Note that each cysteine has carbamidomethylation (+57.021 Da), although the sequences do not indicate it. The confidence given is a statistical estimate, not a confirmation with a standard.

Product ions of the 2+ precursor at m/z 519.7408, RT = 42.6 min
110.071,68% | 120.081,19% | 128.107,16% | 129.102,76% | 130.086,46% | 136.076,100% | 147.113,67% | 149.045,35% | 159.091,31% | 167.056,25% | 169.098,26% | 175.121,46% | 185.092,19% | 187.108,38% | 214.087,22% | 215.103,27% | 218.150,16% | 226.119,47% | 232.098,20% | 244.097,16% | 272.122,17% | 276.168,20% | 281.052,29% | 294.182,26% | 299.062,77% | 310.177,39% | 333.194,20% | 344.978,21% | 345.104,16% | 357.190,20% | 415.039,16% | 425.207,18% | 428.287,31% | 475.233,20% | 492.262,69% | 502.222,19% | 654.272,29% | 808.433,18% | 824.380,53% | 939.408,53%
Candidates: {"VDGLNDDYK": 0.99}
Mods: none | Molecular formula: C44H67N11O18 | Calculated monoisotopic mass: 1037.4666 Da | Mass error: +0.5 ppm | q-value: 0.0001 | Order not shown by the fragments: N5-D6
Fragment ions:
- y1-H2O, 129.10
- y1-NH3, 130.09
- imm(Y), 136.08
- y1, 147.11
- a2, 187.11
- b2, 215.10
- b3, 272.12
- y2, 310.18
- internal NDD, 345.10
- y3, 425.21
- y5, 654.27
- y7, 824.38
- y8, 939.41

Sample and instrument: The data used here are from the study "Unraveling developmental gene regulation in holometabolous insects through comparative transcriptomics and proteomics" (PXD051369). The sample was obtained from Bombyx mori. The sample: material: whole animal; time: egg, freshly laid (white); stage: egg. Digestion protease: trypsin. Instrument: Orbitrap Exploris 480, HCD.